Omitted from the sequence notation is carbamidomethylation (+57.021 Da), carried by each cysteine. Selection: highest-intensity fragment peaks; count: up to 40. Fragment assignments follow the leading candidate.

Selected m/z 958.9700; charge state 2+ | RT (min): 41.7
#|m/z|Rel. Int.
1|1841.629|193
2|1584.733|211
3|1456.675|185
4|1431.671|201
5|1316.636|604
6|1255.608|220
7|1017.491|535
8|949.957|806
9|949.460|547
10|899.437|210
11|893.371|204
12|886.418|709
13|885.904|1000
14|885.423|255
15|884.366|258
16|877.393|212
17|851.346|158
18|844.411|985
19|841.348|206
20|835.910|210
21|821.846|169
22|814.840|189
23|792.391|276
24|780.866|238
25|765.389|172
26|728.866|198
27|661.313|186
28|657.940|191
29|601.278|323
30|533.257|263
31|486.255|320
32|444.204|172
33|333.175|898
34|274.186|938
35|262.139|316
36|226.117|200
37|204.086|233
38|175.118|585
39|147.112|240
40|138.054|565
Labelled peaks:
147.11,y1 +K
262.14,y2 +D
333.18,y3 +A
533.26,y5 +AE
661.31,y6 +Q
1017.49,y9 +RAE
1316.64,y12 +AID
844.41,y15++ +KEN
486.26,b4
899.44,b8
1255.61,b11 +RAE
792.39,b14++ +QAE
885.42,b16++ +AD
444.20,y4-H2O
835.91,y15-NH3++
949.46,p-H2O++
949.96,p-NH3++
Possible sequences:
1. LDKENAIDRAEQAEADK selected as M+1 [45%]
2. LDKEN(+0.98)AIDRAEQAEADK [20%]
3. LDKEN(+0.98)ALDRAEQAEADK [20%]

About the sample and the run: The origin of the sample is Homo sapiens. Conditions of this sample: material: saphenous vein tissue; clinical group: normal saphenous vein; extract: 4 M guanidine hydrochloride extract. Peptides were produced with trypsin as the protease. Peptide fragmentation: HCD.